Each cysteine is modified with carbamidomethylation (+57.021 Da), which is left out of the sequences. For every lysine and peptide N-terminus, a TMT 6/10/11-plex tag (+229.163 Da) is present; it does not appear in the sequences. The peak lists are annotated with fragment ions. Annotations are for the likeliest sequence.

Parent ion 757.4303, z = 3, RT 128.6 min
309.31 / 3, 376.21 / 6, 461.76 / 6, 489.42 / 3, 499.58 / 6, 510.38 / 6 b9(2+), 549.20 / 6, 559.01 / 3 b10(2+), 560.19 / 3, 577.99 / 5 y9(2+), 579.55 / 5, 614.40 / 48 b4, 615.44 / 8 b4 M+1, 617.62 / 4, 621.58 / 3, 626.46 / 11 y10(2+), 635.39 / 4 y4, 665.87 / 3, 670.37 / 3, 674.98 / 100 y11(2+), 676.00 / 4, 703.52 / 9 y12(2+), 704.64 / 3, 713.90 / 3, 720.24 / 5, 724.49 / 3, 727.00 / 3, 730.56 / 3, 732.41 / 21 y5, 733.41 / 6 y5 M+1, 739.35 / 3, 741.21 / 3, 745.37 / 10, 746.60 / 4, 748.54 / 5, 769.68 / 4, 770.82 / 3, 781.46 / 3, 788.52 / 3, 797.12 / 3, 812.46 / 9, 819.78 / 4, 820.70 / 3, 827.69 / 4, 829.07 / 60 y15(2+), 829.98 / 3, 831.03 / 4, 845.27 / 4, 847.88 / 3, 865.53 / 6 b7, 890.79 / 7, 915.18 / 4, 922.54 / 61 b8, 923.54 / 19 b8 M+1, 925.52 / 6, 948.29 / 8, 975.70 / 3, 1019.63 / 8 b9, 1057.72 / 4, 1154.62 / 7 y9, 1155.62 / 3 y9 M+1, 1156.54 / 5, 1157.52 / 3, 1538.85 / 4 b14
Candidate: SALLPPGGPPPPDLPGSKD
Confidence: 99%
Mods: only the fixed ones
Chemical formula: C98[13C]8H170N22[15N]2O30
Calculated mass: 2269.2724 Da
Explained intensity: 67%
Source protein: Transient receptor potential cation channel subfamily M member 4 (TRPM4, Q8TD43)
Taxon: Homo sapiens
Measured neutral mass: 2269.269 Da
Order not shown by the fragments: S1-L4, P5-G7, P11-L14, G16-D19

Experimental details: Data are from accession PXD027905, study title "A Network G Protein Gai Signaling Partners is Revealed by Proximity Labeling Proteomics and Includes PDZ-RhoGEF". Sample species: Homo sapiens. The peptides result from digestion with trypsin. Run on Orbitrap Fusion, fragmented with CID. Fragments were measured at unit resolution, so match them within 0.5 m/z.